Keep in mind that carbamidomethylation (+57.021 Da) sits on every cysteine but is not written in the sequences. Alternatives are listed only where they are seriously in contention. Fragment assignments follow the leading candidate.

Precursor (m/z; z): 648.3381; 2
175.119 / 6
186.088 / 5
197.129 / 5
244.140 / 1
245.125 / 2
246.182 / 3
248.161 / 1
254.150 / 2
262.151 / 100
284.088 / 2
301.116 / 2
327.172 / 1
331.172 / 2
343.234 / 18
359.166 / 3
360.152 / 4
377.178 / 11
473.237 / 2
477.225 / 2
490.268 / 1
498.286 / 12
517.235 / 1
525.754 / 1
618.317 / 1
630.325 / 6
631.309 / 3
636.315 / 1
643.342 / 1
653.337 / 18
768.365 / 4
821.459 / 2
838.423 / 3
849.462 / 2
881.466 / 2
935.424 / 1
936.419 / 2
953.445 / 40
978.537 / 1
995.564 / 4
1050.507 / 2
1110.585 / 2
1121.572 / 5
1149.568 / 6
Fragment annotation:
| m/z | ion |
|---|---|
| 186.088 | b2+ |
| 197.129 | internal PV |
| 246.182 | y2+ |
| 284.088 | b3-NH3+ |
| 301.116 | b3+ |
| 327.172 | b6++ |
| 343.234 | y3+ |
| 477.225 | b9++ |
| 498.286 | y9++ |
| 517.235 | b10-NH3++ |
| 525.754 | b10++ |
| 636.315 | b6-NH3+ |
| 643.342 | y6+ |
| 653.337 | b6+ |
| 838.423 | b8+ |
| 935.424 | b9-H2O+ |
| 936.419 | b9-NH3+ |
| 953.445 | b9+ |
| 978.537 | y9-NH3+ |
| 995.564 | y9+ |
| 1050.507 | b10+ |
| 1110.585 | y10+ |
| 1121.572 | a11+ |
| 1149.568 | b11+ |
First choice: GQDPVRGQDPVK
Posterior probability: 0.99
Molecular formula: C54H90N18O19; Calculated mass: 1294.6630 Da; Precursor mass error: -1.0 ppm; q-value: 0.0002; Residues the ladder does not order: G1-Q2, P4-R6, G7-Q8

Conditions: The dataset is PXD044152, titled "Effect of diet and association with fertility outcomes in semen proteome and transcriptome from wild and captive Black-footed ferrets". This sample is of Mustela nigripes origin. Semen from wild and captive black-footed ferrets kept on different diets (wild prairie dog diet, control horsemeat diet, vitamin E supplemented diet, carcass diet) was profiled by proteomics and transcriptomics to explore links between diet, captivity and fertility. For proteomics, semen from animals of the same diet group was pooled because protein amounts were small. Semen pellets lysed in RIPA buffer with protease/phosphatase inhibitors; S-Trap tryptic digestion; C18 nanoLC (60 min) on Orbitrap Exploris 480, data-dependent top-30 HCD acquisition; label-free quantification with MSFragger/IonQuant. Sample conditions: material: semen (pooled by diet group); method: C18 nanoLC 60 min, Orbitrap Exploris 480, data-dependent acquisition. The protease here was trypsin.